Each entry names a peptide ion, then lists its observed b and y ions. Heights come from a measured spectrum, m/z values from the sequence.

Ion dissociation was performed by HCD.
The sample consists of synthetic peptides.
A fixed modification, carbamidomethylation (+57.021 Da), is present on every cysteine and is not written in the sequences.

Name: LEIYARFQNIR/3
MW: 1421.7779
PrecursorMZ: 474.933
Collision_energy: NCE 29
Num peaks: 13
175.1190 4 y1
243.1339 16 b2
288.2030 1 y2
356.2180 1 b3
402.2459 1 y3
417.2407 1 y6^2
452.7592 7 y7^2
530.3045 1 y4
534.2909 36 y8^2
590.8329 100 y9^2
655.3542 49 y10^2
677.3729 2 y5
1135.5895 1 b9

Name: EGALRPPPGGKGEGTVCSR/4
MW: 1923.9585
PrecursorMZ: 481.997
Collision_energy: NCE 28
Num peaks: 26
175.1190 2 y1
187.0713 3 b2
211.5945 4 y3^2
258.1085 1 b3
261.1287 4 y4^2
262.1510 6 y2
312.6768 2 b6^2
361.2032 1 b7^2
402.1961 4 y12^3
422.1816 38 y3
434.5471 9 y13^3
466.8980 26 y14^3
497.2427 2 y9^2
518.9317 26 y15^3
521.2501 10 y4
525.7535 5 y10^2
554.2642 30 y11^2
556.6264 12 y16^3
580.3054 10 y17^3
599.3126 14 y18^3
602.7906 100 y12^2
622.2977 2 y5
651.3170 18 y13^2
679.3192 6 y6
699.8433 7 y14^2
865.3832 8 y8

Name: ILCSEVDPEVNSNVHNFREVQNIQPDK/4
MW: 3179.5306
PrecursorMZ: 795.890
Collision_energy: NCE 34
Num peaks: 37
147.1128 19 y1
227.1754 36 b2
244.1292 4 y4^2
262.1397 14 y2
359.1925 100 y3
387.2061 21 b3
474.2381 2 b4
487.2511 10 y4
542.2778 2 y13^3
575.3007 2 y14^3
600.3351 4 y5
603.2807 3 b5
613.3150 2 y15^3
680.3400 2 y17^3
687.3622 3 y11^2
702.3491 2 b6
713.3628 5 y18^3
714.3781 7 y6
744.3837 6 y12^2
788.7279 25 y20^3
812.9131 13 y13^2
817.3760 3 b7
827.0702 5 y21^3
842.4366 4 y7
862.4474 5 y14^2
919.4688 4 y15^2
941.5051 3 y8
962.9849 11 y16^2
1020.0063 24 y17^2
1069.5405 18 y18^2
1070.5476 11 y9
1134.0618 5 y19^2
1182.5881 31 y20^2
1240.1017 8 y21^2
1289.6359 2 y22^2
1487.7601 3 y12
1624.8190 4 y13

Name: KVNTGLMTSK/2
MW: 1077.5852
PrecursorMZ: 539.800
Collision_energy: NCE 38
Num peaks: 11
147.1128 100 y1
234.1448 26 y2
335.1925 28 y3
466.2330 18 y4
613.3668 19 b6
636.3385 17 y6
737.3862 15 y7
744.4073 9 b7
851.4291 41 y8
932.4870 14 b9
950.4976 21 y9

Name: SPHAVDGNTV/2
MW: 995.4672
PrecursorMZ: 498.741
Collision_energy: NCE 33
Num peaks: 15
110.0706 30 H immonium
118.0863 58 y1
185.0921 16 b2
219.1339 72 y2
304.1454 45 b6^2
322.1510 35 b3
332.6561 5 b7^2
389.6776 6 b8^2
393.1881 58 b4
440.2014 5 b9^2
492.2565 48 b5
607.2834 39 b6
664.3049 51 b7
778.3478 100 b8
879.3955 23 b9

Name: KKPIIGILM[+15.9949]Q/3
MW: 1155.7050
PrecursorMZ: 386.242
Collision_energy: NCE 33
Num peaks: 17
129.1022 31 b2^2
147.0764 100 y1
234.1707 3 b4^2
257.1972 21 b2
290.7127 3 b5^2
294.1118 21 y2
319.2234 8 b6^2
354.2500 4 b3
375.7654 37 b7^2
407.1959 5 y3
432.3075 12 b8^2
467.3340 23 b4
505.8252 1 b9^2
580.4181 9 b5
637.4396 27 b6
750.5236 48 b7
863.6077 6 b8

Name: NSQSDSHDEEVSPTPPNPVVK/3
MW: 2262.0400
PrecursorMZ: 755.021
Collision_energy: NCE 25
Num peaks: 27
147.1128 7 y1
202.0822 9 b2
246.1812 2 y2
330.1408 3 b3
375.7291 66 y7^2
426.2529 3 y8^2
442.3024 4 y4
474.7793 61 y9^2
500.6838 2 b9^2
518.2953 27 y10^2
565.2051 23 b10^2
614.7393 16 b11^2
653.3981 9 y6
658.2553 29 b12^2
706.7817 7 b13^2
750.4509 100 y7
757.3055 10 b14^2
851.4985 16 y8
948.5513 62 y9
967.4605 3 y18^2
1000.3602 5 b9
1031.4899 5 y19^2
1035.5834 20 y10
1129.4028 28 b10
1228.4713 29 b11
1315.5033 38 b12
1513.6038 4 b14

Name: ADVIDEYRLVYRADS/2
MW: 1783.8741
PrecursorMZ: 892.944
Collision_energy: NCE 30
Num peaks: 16
187.0713 2 b2
286.1397 14 b3
448.2150 3 y4
571.8013 16 y9^2
611.2784 5 y5
636.3226 49 y10^2
693.8361 5 y11^2
710.3468 4 y6
747.3910 20 b12^2
782.9095 2 b13^2
799.9123 100 y13^2
823.4308 6 y7
840.4230 83 b14^2
962.4578 6 b8
1174.6102 5 b10
1337.6736 3 b11

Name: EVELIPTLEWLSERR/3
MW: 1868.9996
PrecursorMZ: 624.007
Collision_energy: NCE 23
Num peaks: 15
166.1137 1 y2^2
229.1183 4 b2
331.2201 1 y2
358.1609 2 b3
423.7327 1 y6^2
471.2449 2 b4
488.2540 1 y7^2
544.7960 1 y8^2
584.3290 1 b5
595.3198 1 y9^2
643.8462 100 y10^2
700.3882 24 y11^2
756.9303 15 y12^2
821.4516 23 y13^2
870.9858 1 y14^2

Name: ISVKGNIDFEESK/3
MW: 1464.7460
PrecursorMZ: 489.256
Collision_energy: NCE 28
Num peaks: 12
147.1128 35 y1
201.1234 30 b2
234.1448 18 y2
363.1874 9 y3
492.2300 13 y4
583.7880 31 y10^2
599.3511 21 b6
633.3223 39 y11^2
639.2985 34 y5
676.8383 100 y12^2
754.3254 27 y6
1038.4739 14 y9